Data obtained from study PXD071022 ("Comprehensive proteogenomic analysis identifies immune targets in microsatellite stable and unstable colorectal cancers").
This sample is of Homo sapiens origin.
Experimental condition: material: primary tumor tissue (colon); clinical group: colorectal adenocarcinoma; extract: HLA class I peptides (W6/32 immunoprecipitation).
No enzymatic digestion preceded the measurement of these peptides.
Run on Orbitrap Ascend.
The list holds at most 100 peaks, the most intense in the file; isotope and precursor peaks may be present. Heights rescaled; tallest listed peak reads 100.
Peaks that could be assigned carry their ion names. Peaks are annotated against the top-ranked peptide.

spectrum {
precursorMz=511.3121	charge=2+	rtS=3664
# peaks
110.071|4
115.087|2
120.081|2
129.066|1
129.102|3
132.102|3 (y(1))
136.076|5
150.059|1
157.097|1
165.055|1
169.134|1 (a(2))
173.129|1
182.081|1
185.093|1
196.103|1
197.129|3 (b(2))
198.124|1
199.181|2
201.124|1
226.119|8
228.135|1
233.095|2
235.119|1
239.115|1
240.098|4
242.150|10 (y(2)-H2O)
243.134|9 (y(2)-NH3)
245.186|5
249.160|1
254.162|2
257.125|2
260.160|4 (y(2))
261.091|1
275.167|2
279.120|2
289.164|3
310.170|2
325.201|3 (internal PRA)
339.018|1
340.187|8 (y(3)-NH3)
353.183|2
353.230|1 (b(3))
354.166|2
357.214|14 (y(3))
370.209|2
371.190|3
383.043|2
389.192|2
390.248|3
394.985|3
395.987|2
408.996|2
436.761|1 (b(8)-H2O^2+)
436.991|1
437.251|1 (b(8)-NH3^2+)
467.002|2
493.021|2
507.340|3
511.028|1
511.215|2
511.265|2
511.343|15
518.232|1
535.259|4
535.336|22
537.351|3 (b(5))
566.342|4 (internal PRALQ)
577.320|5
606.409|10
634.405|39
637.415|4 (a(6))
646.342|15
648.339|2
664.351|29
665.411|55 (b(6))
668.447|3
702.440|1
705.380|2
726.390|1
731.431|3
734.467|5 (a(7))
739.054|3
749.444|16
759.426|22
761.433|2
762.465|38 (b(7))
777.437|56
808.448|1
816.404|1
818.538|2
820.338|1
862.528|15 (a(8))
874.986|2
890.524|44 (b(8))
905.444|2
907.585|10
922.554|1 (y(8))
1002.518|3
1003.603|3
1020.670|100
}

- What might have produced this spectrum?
  VPRALQPQL
Estimated probability: 98%

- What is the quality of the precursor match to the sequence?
  The m/z calculates to 511.3113, so the error is +1.6 ppm.

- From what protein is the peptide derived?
  Serine/threonine-protein kinase PLK3 (PLK3, Q9H4B4), residues 521 to 529.

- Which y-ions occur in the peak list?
  y1, y2, y3 and y8.